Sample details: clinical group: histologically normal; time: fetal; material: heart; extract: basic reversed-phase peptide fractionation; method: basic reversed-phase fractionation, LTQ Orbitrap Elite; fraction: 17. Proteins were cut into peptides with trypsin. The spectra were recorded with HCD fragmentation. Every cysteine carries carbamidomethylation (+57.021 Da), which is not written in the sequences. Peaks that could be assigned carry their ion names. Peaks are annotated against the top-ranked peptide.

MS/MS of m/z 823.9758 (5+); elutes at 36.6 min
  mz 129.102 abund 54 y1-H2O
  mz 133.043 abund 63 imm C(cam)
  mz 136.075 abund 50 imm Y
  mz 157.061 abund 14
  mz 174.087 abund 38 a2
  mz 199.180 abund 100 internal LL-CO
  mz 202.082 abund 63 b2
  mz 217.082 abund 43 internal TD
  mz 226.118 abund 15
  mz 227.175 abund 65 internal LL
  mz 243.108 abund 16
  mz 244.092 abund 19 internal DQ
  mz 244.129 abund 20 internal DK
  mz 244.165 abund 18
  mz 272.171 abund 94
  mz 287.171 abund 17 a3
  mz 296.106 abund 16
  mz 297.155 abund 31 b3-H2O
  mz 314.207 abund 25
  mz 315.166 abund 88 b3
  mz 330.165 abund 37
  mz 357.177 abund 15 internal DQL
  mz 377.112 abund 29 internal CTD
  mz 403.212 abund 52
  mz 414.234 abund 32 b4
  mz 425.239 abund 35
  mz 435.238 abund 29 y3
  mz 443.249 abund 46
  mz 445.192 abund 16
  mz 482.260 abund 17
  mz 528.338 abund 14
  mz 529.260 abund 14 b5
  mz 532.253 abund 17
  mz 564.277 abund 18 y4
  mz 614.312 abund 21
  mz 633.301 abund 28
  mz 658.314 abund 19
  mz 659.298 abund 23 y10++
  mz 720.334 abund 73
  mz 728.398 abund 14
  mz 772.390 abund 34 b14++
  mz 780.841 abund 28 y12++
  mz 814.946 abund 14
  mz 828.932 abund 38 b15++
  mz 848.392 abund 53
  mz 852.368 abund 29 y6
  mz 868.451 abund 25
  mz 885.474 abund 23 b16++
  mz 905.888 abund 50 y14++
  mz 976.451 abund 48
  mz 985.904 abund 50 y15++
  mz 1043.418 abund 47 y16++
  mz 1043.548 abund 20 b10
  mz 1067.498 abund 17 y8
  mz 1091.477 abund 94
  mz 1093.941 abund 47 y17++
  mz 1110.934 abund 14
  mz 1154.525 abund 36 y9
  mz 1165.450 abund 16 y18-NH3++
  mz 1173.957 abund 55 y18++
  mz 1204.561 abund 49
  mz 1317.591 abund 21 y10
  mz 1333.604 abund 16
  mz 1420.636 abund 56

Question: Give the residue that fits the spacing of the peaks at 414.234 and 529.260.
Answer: It works out to 115.026, which fits aspartate (D) (residue mass 115.027).

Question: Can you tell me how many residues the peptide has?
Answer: Its length is 34 residues.

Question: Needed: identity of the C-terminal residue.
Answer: Lysine (K)

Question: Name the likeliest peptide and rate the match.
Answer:
* NSLVDKPFAAKEDQLLCTDCYSNEYSSKCQECKK (0.99)

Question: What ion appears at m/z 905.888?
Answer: What appears at m/z 905.888 is y14++, namely the last 14 residues (YSNEYSSKCQECKK), charge 2+.

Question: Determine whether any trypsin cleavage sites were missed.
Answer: It contains 3, located after K11, K28 and K33.

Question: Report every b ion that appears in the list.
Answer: b2, b3, b4, b5, b10, b14, b15 and b16.